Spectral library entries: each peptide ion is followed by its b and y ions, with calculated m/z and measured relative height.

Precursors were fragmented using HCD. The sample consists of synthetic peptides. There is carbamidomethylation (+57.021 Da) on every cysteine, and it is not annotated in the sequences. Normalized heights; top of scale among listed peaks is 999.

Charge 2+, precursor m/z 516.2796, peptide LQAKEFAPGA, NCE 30
- 242.150 | 180 "b2"
- 244.129 | 999 "y3"
- 313.187 | 50 "b3"
- 315.166 | 50 "y4"
- 443.245 | 20 "b8^2"
- 570.325 | 30 "b5"
- 717.393 | 30 "b6"
- 719.372 | 40 "y7"
- 788.430 | 360 "b7"
- 790.409 | 190 "y8"
- 918.468 | 30 "y9"
- 942.504 | 10 "b9"

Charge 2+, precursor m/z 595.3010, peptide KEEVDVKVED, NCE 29
- 134.045 | 214 "y1"
- 258.145 | 238 "b2"
- 263.087 | 428 "y2"
- 362.156 | 309 "y3"
- 387.187 | 214 "b3"
- 414.727 | 95 "b7^2"
- 464.261 | 523 "b8^2"
- 486.256 | 238 "b4"
- 490.251 | 571 "y4"
- 528.782 | 904 "b9^2"
- 531.253 | 24 "y9^2"
- 589.319 | 595 "y5"
- 601.283 | 714 "b5"
- 700.351 | 999 "b6"
- 704.346 | 309 "y6"
- 803.415 | 238 "y7"
- 828.446 | 619 "b7"
- 927.515 | 523 "b8"
- 932.457 | 476 "y8"
- 1061.500 | 476 "y9"

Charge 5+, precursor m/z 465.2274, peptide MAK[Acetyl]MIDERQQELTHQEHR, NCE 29
- 175.119 | 130 "y1"
- 203.085 | 20 "b2"
- 285.143 | 10 "y4^2"
- 312.178 | 150 "y2"
- 353.673 | 180 "y5^2"
- 373.190 | 929 "b3"
- 404.196 | 110 "y6^2"
- 441.220 | 70 "y3"
- 460.738 | 110 "y7^2"
- 487.915 | 50 "y11^3"
- 504.231 | 150 "b4"
- 509.246 | 10 "b8^2"
- 525.260 | 190 "y8^2"
- 530.929 | 330 "y12^3"
- 569.279 | 999 "y4"
- 573.276 | 20 "b9^2"
- 589.289 | 20 "y9^2"
- 606.966 | 130 "y14^3"
- 706.338 | 140 "y5"
- 707.348 | 20 "y16^3"
- 807.386 | 80 "y6"
- 853.404 | 40 "y13^2"